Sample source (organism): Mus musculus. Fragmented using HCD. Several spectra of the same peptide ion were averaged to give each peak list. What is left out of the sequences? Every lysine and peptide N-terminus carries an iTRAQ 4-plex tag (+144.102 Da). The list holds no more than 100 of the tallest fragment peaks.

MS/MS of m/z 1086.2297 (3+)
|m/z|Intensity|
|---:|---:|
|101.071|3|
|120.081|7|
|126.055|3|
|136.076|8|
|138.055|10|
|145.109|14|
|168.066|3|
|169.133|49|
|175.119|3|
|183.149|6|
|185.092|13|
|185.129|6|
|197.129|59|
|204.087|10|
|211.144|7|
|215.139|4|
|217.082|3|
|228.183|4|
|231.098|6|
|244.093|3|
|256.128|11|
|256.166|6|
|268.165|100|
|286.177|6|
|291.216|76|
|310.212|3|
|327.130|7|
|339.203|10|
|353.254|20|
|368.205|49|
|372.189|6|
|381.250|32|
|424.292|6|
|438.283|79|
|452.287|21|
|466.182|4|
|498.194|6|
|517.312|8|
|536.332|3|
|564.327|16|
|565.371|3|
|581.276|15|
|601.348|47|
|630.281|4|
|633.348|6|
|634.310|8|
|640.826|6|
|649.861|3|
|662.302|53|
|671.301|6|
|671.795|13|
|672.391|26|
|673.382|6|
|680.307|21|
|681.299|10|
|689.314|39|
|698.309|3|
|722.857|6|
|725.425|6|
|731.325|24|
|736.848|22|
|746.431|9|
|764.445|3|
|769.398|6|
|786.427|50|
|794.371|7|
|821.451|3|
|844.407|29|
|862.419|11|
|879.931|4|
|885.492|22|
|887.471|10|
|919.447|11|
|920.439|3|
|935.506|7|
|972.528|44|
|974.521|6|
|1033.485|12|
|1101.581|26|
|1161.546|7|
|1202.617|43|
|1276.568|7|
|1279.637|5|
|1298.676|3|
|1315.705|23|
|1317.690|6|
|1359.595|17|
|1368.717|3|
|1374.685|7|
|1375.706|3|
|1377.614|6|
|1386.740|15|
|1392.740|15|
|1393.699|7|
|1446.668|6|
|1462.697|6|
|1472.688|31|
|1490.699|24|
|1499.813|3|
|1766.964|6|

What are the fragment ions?
y1+ 291.216
y2+ 438.283
y3+ 601.348
y4+ 672.391
y5+ 786.427
y6+ 885.492
y7+ 972.528
y8+ 1101.581
y9+ 1202.617
y10+ 1315.705
y11+ 1386.740
y12+ 1499.813
y15+ 1766.964
b3+ 466.182
b5+ 662.302
b7+ 862.419
b8+ 919.447
b9+ 1033.485
b10+ 1161.546
b11+ 1276.568
b12+ 1377.614
b13+ 1490.699
y5-NH3+ 769.398
y10-NH3+ 1298.676
y11-H2O+ 1368.717
b3-H3PO4+ 368.205
b5-H3PO4+ 564.327
b6-H2O+ 731.325
b7-H3PO4+ 764.445
b7-H2O+ 844.407
b9-H3PO4+ 935.506
b12-H3PO4+ 1279.637
b12-H2O+ 1359.595
b13-H3PO4+ 1392.740
b13-H2O+ 1472.688
a5+ 634.310
a13+ 1462.697
int. PV-CO 169.133
int. LP-CO 183.149
int. AI 185.129
int. PV 197.129
int. LP 211.144
int. TL 215.139
int. DT 217.082
int. TE 231.098
int. QD 244.093
int. AIA 256.166
int. PVA 268.165
int. ALT 286.177
int. LPV 310.212
int. SLGN 372.189
int. LPVA 381.250
int. PVAIA 452.287
int. PVAIAL 565.371
immonium Q 101.071
immonium F 120.081
immonium Y 136.076
cleaved tag 145.109
b8+ 13C 920.439

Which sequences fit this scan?
GPS[+79.9663]PVSLGNQDTLPVAIALTESVNAYFK
Assignment confidence: secure

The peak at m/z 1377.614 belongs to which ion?
Peak at m/z 1377.614, assigned b12+: the first 12 residues (GPSPVSLGNQDT), charge 1+.